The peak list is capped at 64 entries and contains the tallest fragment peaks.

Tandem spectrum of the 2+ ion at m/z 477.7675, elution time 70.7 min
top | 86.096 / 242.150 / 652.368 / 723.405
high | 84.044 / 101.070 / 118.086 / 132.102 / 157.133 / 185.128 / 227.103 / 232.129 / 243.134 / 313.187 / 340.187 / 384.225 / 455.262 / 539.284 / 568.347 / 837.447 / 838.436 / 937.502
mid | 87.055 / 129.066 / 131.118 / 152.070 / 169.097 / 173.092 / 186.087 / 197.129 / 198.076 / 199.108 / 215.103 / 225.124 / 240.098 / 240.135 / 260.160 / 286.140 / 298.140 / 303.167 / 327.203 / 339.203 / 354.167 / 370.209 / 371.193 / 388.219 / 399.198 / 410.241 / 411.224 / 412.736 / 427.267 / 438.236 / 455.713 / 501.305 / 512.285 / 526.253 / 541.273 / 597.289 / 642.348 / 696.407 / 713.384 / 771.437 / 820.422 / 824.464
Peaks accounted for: 118.086 -> y1, 232.129 -> y2, 303.167 -> y3, 642.348 -> y6, 713.384 -> y7, 242.150 -> b2, 313.187 -> b3, 410.241 -> b4, 539.284 -> b5, 652.368 -> b6, 723.405 -> b7, 837.447 -> b8, 215.103 -> y2-NH3, 286.140 -> y3-NH3, 225.124 -> b2-NH3, 820.422 -> b8-NH3, 157.133 -> int. LA-CO, 169.097 -> int. AP, 185.128 -> int. LA, 186.087 -> int. AN, 199.108 -> int. PE-CO, 227.103 -> int. PE, 243.134 -> int. EL, 298.140 -> int. APE, 340.187 -> int. PEL, 411.224 -> int. APEL, 84.044 -> E-H2O immonium, 86.096 -> L/I immonium, 87.055 -> N immonium, 101.070 -> Q immonium
Candidate peptides:
- LQAPELANV, probability 0.99
Mods: none
Monoisotopic mass: 953.5182 Da
Explained intensity: 64%
Cleavages seen: 7 of 8
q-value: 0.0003
Protein: Peroxisome proliferator-activated receptor gamma coactivator-related protein 1 (PPRC1, Q5VV67)
Species: Homo sapiens
Observed mass: 953.520 Da
Residues the ladder does not order: L1-Q2

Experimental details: In terms of species, the sample is from Homo sapiens. Conditions of this sample: run type: fraction series; strain: SK-N-MC expressing HLA-A*02:01; material: cells; health: Ewing sarcoma; treatment: untreated; extract: HLA class I peptides (bb7.2 immunoprecipitation); fraction: 10. Peptides analyzed as is, no protease digest. Analysis was carried out on Orbitrap Fusion.